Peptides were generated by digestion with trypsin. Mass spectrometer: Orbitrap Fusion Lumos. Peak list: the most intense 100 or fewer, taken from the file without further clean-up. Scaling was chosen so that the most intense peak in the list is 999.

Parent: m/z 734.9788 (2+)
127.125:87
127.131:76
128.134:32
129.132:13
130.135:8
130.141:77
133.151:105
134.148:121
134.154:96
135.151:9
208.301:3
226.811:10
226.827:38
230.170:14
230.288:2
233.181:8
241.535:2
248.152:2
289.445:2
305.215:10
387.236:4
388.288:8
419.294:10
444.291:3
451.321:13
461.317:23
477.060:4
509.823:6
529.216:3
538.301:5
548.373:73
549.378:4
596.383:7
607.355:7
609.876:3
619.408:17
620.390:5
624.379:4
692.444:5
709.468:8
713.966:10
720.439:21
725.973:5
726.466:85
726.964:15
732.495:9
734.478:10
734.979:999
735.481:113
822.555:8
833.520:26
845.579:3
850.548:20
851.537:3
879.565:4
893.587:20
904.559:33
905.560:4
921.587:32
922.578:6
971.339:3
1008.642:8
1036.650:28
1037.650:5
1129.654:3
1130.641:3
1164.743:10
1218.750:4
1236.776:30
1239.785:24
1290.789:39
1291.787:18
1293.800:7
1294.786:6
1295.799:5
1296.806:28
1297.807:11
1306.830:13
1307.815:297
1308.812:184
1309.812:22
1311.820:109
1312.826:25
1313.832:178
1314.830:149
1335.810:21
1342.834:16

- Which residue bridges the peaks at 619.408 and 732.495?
  Delta = 113.087; match: leucine or isoleucine (L/I) (residue mass 113.084).

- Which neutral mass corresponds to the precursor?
  Result 1467.943 Da; calc: (m/z − 1.00728) × 2.

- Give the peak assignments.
  127.13 tag reporter, 127.13 tag reporter, 128.13 tag reporter, 129.13 tag reporter, 130.14 tag reporter, 130.14 tag reporter, 133.15 tag reporter, 134.15 tag reporter, 134.15 tag reporter, 135.15 tag reporter, 305.22 intact tag, 451.32 y1, 461.32 b1, 509.82 b6^2, 548.37 y2, 549.38 y2 isotope, 596.38 a2, 607.36 b2-NH3, 619.41 y3, 624.38 b2, 709.47 a3, 720.44 b3-NH3, 725.97 precursor-H2O^2, 726.47 precursor-NH3^2, 726.96 precursor-NH3^2 isotope, 732.50 y4, 734.98 precursor^2, 735.48 precursor^2 isotope, 822.56 a4, 833.52 b4-NH3, 845.58 y5, 850.55 b4, 893.59 a5, 904.56 b5-NH3, 905.56 b5-NH3 isotope, 921.59 b5, 1008.64 y6

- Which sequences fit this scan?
  [TMTpro]-RYILAPK[TMTpro] (high)

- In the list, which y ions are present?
  y1, y2, y3, y4, y5 and y6.

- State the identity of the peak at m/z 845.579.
  The ion observed at m/z 845.579 is y5. It represents the last 5 residues (ILAPK), charge 1+.

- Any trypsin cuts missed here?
  1, namely after R1.